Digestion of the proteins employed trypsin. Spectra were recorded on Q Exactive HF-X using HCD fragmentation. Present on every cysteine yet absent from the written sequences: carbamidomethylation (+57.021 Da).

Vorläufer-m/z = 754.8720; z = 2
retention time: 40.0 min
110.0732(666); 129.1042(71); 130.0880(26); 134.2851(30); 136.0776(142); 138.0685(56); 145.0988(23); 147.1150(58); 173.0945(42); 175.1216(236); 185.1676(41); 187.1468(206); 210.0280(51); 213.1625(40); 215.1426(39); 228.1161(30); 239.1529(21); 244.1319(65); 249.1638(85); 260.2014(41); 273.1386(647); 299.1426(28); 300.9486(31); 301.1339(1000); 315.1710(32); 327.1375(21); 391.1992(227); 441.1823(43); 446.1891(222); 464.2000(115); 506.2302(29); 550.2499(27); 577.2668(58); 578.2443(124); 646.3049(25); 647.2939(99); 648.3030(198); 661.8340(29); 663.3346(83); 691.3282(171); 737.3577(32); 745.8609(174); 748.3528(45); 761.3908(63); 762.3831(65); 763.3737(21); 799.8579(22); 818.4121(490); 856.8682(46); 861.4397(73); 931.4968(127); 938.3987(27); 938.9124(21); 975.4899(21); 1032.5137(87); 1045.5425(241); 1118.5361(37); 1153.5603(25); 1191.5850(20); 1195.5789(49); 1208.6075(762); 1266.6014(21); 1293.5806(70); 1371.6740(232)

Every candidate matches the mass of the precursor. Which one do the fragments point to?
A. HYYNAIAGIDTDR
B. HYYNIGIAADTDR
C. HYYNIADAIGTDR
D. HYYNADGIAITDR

The peptide is HYYNIGIAADTDR (B).

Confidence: 99%
Labelled peaks:
301.1339  b2
1208.6075  y11
110.0732  imm H
273.1386  a2
818.4121  y8
1045.5425  y10
175.1216  y1
1371.6740  y12
391.1992  y3
446.1891  b3-18
648.3030  y6
745.8609  precursor-18^2+
691.3282  b5
136.0776  imm Y
931.4968  y9
578.2443  b4
464.2000  b3
663.3346  a5
861.4397  b7
761.3908  y7
577.2668  y5
748.3528  b6
441.1823  int YYN
1118.5361  b10
506.2302  y4
299.1426  int YY-28
550.2499  a4
327.1375  int YY
1191.5850  y11-17